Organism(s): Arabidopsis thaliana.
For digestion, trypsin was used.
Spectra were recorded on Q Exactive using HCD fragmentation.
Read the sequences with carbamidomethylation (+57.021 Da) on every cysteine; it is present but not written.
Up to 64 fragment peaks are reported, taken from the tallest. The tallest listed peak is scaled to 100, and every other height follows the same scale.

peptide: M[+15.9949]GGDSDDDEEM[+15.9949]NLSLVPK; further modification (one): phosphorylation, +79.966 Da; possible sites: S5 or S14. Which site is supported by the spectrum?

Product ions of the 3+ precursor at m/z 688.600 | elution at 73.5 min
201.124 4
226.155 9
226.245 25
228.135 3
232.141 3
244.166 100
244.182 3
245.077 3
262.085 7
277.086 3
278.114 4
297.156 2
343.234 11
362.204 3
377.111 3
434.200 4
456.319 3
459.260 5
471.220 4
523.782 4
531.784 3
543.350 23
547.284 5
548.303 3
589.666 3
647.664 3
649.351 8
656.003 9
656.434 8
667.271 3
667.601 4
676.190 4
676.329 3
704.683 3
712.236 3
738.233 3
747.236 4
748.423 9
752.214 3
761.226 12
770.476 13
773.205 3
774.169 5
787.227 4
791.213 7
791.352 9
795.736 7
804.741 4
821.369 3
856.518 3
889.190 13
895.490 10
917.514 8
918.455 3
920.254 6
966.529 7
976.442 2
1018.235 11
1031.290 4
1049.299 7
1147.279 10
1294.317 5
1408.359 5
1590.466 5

The modification is placed on S5, which gives M[+15.9949]GGDS[+79.9663]DDDEEM[+15.9949]NLSLVPK. y5 at 543.350, y7 at 770.476 and b8 at 889.190 can be matched with the modification on S5, but not with it on S14.

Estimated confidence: almost certain
Annotation: 244.166 (y2) | 343.234 (y3) | 456.319 (y4) | 543.350 (y5) | 656.434 (y6) | 770.476 (y7) | 917.514 (y8) | 459.260 (y8^2+) | 523.782 (y9^2+) | 262.085 (b3) | 377.111 (b4) | 774.169 (b7) | 889.190 (b8) | 1018.235 (b9) | 1147.279 (b10) | 1294.317 (b11) | 1408.359 (b12) | 226.155 (y2-H2O) | 676.190 (b7-H3PO4) | 791.213 (b8-H3PO4) | 920.254 (b9-H3PO4) | 1049.299 (b10-H3PO4) | 1590.466 (b14-H2O) | 667.271 (precursor-CH4SO^3+) | 201.124 (int. LS) | 228.135 (int. NL) | 245.077 (int. DE) | 277.086 (int. EM[+15.9949]) | 667.601 (precursor-CH4SO^3+ 13C)